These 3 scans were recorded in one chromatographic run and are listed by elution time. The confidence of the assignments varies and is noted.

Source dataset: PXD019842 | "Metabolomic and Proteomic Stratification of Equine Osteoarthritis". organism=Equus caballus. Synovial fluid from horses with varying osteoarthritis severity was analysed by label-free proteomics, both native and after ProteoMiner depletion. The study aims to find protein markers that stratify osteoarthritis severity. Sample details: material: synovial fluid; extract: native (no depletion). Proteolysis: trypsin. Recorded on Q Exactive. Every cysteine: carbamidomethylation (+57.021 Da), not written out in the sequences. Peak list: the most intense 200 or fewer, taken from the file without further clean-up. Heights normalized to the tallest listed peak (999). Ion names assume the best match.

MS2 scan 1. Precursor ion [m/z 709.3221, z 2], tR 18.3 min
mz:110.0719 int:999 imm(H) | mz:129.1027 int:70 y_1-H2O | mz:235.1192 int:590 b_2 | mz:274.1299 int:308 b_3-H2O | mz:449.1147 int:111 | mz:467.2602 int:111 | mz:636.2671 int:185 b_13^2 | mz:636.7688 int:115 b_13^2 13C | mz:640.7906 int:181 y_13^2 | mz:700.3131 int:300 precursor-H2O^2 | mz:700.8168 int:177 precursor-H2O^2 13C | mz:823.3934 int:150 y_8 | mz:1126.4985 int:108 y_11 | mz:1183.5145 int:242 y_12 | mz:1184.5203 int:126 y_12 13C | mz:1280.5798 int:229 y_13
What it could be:
1. HPGSSEPGSDGLQK with a sodium ion in place of a proton (+21.982 Da); the site is not settled, probability 40%
Precursor neutral mass: 1416.630 Da

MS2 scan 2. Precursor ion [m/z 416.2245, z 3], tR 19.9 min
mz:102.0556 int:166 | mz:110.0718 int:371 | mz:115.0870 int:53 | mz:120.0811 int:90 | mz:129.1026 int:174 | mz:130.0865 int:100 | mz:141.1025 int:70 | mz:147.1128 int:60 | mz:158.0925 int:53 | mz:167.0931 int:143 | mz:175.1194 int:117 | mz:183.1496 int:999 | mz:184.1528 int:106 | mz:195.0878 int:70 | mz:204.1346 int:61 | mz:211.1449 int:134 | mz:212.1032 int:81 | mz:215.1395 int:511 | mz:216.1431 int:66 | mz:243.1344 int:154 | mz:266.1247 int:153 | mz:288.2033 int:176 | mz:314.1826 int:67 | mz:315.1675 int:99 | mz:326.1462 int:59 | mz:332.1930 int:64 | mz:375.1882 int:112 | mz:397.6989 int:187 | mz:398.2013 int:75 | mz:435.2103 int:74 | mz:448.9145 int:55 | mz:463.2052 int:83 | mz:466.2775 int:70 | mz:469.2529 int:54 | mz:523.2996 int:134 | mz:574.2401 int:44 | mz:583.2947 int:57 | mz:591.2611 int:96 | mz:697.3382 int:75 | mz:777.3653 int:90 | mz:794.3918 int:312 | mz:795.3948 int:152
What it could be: unknown
Precursor neutral mass: 1245.652 Da

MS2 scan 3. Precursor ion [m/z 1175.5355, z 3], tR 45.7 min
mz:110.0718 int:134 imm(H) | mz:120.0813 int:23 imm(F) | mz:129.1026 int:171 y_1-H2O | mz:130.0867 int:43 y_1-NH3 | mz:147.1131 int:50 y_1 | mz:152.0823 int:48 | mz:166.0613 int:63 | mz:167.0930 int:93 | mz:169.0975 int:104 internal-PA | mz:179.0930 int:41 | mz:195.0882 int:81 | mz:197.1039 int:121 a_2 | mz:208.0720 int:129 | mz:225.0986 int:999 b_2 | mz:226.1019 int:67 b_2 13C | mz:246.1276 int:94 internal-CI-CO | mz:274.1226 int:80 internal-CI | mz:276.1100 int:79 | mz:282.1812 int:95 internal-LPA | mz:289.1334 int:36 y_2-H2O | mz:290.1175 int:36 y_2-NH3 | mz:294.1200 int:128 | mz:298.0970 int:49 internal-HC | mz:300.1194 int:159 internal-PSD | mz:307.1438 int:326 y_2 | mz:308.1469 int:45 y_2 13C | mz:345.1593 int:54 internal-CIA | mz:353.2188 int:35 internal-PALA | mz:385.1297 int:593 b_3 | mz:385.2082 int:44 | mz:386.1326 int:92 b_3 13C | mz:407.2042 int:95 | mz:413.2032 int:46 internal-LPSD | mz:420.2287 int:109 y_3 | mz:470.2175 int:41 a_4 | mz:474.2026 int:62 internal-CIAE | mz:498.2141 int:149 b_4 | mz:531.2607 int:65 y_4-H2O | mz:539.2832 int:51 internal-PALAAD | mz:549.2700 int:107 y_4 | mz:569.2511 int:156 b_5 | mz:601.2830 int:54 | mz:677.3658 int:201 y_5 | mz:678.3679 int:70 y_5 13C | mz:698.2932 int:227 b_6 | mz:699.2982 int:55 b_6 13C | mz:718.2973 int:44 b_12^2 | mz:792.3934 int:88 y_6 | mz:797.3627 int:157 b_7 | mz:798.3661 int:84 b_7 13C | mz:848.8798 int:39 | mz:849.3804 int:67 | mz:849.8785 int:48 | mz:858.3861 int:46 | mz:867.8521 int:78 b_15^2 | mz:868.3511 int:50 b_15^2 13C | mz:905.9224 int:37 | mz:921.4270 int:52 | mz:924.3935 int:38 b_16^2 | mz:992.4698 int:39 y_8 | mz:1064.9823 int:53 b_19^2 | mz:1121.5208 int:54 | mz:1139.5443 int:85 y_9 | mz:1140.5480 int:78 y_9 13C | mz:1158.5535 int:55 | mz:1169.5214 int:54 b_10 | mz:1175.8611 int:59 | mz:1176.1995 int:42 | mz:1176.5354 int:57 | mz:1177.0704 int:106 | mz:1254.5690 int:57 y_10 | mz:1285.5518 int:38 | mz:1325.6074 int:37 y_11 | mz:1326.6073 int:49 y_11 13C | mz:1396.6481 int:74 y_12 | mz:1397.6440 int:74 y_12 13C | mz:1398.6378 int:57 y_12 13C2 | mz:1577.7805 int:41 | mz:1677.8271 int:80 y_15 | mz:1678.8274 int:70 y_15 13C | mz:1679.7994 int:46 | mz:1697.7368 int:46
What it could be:
1. SHCIAEVKEDDLPSDLPALAADFAEDKEICK + a calcium ion in place of two protons (+37.947 Da) (site open), probability 90%
Protein's organism: Equus caballus
Precursor neutral mass: 3523.585 Da